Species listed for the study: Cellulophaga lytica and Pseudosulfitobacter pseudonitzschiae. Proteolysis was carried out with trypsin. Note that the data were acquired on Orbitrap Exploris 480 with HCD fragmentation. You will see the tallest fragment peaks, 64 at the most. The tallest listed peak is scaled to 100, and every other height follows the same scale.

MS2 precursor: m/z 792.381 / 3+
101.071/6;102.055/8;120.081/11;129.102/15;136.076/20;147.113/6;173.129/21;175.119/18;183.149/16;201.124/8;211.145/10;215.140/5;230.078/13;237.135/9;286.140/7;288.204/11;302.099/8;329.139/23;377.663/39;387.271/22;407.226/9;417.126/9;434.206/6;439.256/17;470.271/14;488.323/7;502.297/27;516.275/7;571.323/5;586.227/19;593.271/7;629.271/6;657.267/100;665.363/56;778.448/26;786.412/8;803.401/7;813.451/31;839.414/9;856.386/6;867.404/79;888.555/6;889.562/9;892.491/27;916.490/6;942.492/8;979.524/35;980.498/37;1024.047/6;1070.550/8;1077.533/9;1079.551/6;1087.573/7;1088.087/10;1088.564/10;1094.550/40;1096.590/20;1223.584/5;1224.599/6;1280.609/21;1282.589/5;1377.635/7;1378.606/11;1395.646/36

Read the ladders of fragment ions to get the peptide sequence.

The precursor is at m/z 792.381, its charge is 3+, and its neutral mass is 2374.121 Da.

Take water plus a proton (19.018) as the start and read the y series from the C-terminus:
y1 175.119: +156.101 = R
y2 288.204: +113.085 = L/I
y3 387.271: +99.067 = V
y4 502.297: +115.026 = D
y5 665.363: +163.066 = Y
y6 778.448: +113.085 = L/I
y7 892.491: +114.043 = N
y8 979.524: +87.033 = S
y9 1094.550: +115.026 = D
y10 1223.584: +129.034 = E
y11 1280.609: +57.025 = G
y12 1395.646: +115.037 = D
Remaining mass between the last y ion and MH+: 979.48 = unidentified residues

b series (read from the N-terminus; start 1.007, a proton):
b2 237.135: +236.128 = a gap that fits H + V (order open)
b? 586.227: +349.092 = unidentified residues
b? 657.267: +71.040 = A
b? 867.404: +210.137 = a gap that fits L/I + P (order open)
b? 980.498: +113.094 = L/I

Reading, N- to C-terminus: [236.128 Da][349.092 Da]A[210.137 Da]LDGEDSNLYDVLR (unresolved stretches are given as masses). L stands for leucine or isoleucine, which have the same mass.

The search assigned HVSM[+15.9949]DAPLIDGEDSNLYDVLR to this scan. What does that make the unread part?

236.128: HV, 236.127 by calculation
349.092: SM[+15.9949]D, 349.094 by calculation
210.137: PL, 210.137 by calculation
Calculated mass 2374.111 Da; observed 2374.121 Da.

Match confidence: near certain
Peak annotations: 102.055 = immonium E | 136.076 = immonium Y | 175.119 = y1 | 183.149 = int(PL-CO) | 211.145 = int(PL) | 237.135 = b2 | 286.140 = int(IDG) | 288.204 = y2 | 302.099 = int(DGE) | 329.139 = b6++ | 377.663 = b7++ | 387.271 = y3 | 417.126 = int(DGED) | 434.206 = b8++ | 439.256 = int(PLID) | 502.297 = y4 | 586.227 = b5 | 593.271 = b6-CH4SO | 629.271 = a6 | 657.267 = b6 | 665.363 = y5 | 778.448 = y6 | 803.401 = b8-CH4SO | 839.414 = a8 | 867.404 = b8 | 892.491 = y7 | 916.490 = b9-CH4SO | 979.524 = y8 | 980.498 = b9 | 1077.533 = y9-NH3 | 1094.550 = y9 | 1223.584 = y10 | 1280.609 = y11 | 1377.635 = y12-H2O | 1378.606 = b13-H2O | 1395.646 = y12